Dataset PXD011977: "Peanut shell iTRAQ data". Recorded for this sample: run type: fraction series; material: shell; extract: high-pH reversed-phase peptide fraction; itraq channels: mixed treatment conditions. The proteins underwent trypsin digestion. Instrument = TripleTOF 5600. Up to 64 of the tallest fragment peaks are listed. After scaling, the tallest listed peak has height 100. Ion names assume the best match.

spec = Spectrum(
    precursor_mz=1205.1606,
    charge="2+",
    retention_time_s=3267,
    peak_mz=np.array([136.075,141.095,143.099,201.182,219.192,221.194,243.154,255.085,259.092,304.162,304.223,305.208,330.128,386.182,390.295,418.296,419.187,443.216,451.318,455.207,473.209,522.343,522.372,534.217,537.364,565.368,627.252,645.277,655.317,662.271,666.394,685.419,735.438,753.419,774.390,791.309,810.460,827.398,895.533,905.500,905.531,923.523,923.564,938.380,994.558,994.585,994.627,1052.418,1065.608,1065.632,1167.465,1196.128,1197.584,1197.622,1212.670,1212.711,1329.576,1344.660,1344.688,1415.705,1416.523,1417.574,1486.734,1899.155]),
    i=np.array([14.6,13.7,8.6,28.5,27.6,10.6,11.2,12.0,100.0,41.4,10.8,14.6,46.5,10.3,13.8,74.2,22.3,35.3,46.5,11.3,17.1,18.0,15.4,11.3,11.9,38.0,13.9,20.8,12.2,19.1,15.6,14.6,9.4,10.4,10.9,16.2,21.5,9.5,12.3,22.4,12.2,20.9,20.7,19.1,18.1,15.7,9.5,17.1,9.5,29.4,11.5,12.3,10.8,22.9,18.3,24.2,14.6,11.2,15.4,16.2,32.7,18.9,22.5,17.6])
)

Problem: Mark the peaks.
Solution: 451.32 [y1], 685.42 [y3], 905.50 [y5], 1197.62 [y7], 1344.69 [y8], 1415.71 [y9], 1486.73 [y10], 418.30 [b1], 565.37 [b2], 810.46 [b5], 923.56 [b6], 994.59 [b7], 1065.63 [b8], 1212.71 [b9], 735.44 [b4-H2O], 905.53 [b6-H2O], 390.30 [a1], 537.36 [a2], 1196.13 [prec-H2O++], 136.08 [immonium Y]

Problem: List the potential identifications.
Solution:
1) [+304.2054]-LFTSGIAAFYEGYYAK[+304.2054] [99%]

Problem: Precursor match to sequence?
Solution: The m/z should be 1205.1512 in theory, so the error is +7.8 ppm.

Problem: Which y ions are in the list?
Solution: y1, y3, y5, y7, y8, y9 and y10.